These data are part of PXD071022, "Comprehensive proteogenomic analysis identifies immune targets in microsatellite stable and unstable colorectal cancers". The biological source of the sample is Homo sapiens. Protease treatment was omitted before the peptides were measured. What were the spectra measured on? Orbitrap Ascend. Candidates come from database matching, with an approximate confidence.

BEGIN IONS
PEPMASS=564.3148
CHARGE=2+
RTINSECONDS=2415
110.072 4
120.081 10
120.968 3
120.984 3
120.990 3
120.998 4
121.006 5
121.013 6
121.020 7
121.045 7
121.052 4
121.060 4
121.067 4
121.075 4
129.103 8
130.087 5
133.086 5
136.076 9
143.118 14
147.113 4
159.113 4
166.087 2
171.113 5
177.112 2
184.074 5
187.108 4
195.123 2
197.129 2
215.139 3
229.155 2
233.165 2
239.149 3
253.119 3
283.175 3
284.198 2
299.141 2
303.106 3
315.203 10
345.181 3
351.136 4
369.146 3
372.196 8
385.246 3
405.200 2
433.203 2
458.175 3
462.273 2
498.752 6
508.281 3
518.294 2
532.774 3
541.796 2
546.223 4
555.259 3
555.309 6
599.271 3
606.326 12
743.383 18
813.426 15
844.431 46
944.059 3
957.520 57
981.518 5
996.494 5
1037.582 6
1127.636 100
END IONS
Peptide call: AVLTHSGFPAK (confidence 99%)
Molecular formula: C52H82N14O14 | Calculated monoisotopic mass: 1126.6135 Da | Precursor mass error: +1.4 ppm | Share of listed intensity explained: 48% | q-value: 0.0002 | Source protein: Trafficking protein particle complex subunit 5 (TRAPPC5, Q8IUR0) | Residues: 149-159 | Organism: Homo sapiens | Stretches of unproven order: A1-V2, S6-G7, P9-A10
Interpreted peaks: 110.072 H immonium, 120.081 F immonium, 129.103 y1-H2O, 130.087 y1-NH3, 143.118 a2, 147.113 y1, 171.113 b2, 197.129 int(LT-H2O), 215.139 int(LT), 284.198 b3, 315.203 y3, 372.196 y7 2+, 385.246 b4, 462.273 y4, 555.309 p-H2O 2+, 606.326 y6, 743.383 y7, 813.426 b8, 844.431 y8, 957.520 y9, 981.518 b10